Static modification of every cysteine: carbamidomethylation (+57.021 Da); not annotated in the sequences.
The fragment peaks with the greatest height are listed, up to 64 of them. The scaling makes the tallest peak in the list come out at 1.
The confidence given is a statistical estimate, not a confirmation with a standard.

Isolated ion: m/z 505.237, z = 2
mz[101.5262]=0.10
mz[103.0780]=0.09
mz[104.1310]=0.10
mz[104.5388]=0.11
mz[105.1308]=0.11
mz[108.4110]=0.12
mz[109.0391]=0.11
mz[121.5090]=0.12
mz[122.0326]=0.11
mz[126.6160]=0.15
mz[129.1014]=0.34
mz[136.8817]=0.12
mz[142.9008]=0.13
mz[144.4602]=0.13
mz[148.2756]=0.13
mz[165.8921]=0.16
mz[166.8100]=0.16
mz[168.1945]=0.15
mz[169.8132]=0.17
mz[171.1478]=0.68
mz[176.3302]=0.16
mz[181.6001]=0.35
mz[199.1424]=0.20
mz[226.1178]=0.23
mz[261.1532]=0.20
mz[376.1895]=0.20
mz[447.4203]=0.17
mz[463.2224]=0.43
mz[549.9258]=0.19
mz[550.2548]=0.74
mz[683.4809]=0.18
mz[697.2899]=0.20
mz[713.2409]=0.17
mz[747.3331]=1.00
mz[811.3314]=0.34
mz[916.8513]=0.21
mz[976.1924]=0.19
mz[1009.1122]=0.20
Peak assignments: 376.1895: y4, 463.2224: y5, 550.2548: y6, 697.2899: y7, 811.3314: y8, 199.1424: b2, 747.3331: y8-64, 171.1478: a2
Peptide: VVNM[Oxidation]SSSGGR (prob. 99%)
PTMs: oxidation on M4 | Molecular formula: C38H68N14O16S | Calculated monoisotopic mass: 1008.4658 Da | Cleavages seen: 5 of 9 | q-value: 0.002 | Protein match: Short-chain dehydrogenase/reductase family 9C member 7 (Sdr9c7, Q8K3P0) | Protein's organism: Mus musculus | Residues the ladder does not order: S7-R10

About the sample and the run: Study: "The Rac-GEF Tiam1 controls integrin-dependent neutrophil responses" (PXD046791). The analysed material came from Mus musculus. Sample details: material: neutrophils; treatment: fMLP; bait GST-Rac1-G15A; extract: GST-Rac1-G15A pull-down, high-pH reversed-phase fractions. The proteins underwent trypsin digestion. Precursors were fragmented using HCD; instrument: Orbitrap Fusion Lumos.